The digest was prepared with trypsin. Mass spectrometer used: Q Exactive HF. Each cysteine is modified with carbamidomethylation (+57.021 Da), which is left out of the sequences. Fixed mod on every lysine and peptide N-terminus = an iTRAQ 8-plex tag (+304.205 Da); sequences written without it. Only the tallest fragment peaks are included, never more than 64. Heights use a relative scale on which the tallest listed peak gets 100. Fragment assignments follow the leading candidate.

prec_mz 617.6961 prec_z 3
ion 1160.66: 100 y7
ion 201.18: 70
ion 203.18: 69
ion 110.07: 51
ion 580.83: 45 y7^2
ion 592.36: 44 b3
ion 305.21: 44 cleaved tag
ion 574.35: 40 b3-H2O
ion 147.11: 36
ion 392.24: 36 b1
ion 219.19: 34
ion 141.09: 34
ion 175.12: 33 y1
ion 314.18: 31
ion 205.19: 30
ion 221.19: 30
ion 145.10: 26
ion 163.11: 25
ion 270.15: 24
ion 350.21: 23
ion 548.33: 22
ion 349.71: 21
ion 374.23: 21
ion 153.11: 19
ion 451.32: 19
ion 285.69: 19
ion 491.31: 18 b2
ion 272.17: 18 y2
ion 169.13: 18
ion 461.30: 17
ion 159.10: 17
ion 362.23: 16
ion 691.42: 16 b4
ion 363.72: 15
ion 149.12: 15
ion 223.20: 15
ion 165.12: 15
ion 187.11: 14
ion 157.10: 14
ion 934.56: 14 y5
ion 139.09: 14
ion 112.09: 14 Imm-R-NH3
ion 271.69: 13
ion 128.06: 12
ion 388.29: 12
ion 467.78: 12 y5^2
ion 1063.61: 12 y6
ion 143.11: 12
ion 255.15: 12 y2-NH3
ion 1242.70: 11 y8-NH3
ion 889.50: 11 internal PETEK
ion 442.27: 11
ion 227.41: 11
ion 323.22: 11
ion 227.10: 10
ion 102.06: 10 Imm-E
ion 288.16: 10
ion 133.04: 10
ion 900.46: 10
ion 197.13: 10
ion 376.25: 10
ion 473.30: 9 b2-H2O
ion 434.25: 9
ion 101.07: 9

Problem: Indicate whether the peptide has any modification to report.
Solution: No modifications to list.

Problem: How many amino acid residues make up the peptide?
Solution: Number of residues: 11.

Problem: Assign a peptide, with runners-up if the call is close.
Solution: SVTVPETEKPR (0.99)

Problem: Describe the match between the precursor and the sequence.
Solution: The error is -3.1 ppm relative to the theoretical m/z of 617.6980.